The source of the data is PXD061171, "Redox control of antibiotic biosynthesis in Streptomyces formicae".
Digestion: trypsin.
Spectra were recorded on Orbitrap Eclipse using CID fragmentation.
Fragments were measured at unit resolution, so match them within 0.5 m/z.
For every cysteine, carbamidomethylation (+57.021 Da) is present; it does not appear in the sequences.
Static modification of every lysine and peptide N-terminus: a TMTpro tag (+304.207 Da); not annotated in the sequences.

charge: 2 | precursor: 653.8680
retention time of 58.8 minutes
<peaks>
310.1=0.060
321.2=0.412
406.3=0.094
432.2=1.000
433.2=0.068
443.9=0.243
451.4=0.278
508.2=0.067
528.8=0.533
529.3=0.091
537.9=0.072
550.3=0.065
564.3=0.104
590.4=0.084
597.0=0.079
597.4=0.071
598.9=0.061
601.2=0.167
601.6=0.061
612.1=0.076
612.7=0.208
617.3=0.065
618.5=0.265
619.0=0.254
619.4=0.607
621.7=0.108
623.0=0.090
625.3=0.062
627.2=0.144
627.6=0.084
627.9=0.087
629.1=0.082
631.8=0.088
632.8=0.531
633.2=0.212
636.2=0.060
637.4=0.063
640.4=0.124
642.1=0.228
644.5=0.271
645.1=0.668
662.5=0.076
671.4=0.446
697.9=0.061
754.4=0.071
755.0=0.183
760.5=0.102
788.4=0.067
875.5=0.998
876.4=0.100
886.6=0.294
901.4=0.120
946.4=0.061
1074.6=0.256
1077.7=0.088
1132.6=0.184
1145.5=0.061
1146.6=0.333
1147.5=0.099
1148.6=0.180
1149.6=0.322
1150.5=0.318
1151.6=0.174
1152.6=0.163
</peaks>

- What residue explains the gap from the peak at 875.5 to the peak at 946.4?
  Observed 70.9, residue mass 71.0, matched to alanine (A).

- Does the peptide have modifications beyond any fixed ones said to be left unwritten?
  The answer is no.

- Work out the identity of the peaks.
  y4 = 432.2, y8 = 788.4, y9 +L = 901.4, y9++ = 451.4, b1 +T = 406.3, b3 +LA = 590.4, b5 +GL = 760.5, b6 +D = 875.5, b7 +A = 946.4, b9 +GE = 1132.6, y5-H2O = 529.3, a4 = 619.4, p-H2O++ = 645.1, y4 M+1 = 433.2, b6 M+1 = 876.4

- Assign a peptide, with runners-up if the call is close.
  {"TLAGLDAGER": "99%"}

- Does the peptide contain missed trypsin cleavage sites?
  No site was missed.

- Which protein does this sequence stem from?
  Regulatory protein, MarR (KY5_1782, A0A291Q4U1), residues 137 to 146.

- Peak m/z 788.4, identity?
  The ion y8 accounts for m/z 788.4: the last 8 residues (AGLDAGER), charge 1+.

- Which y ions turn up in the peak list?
  y4, y8 and y9.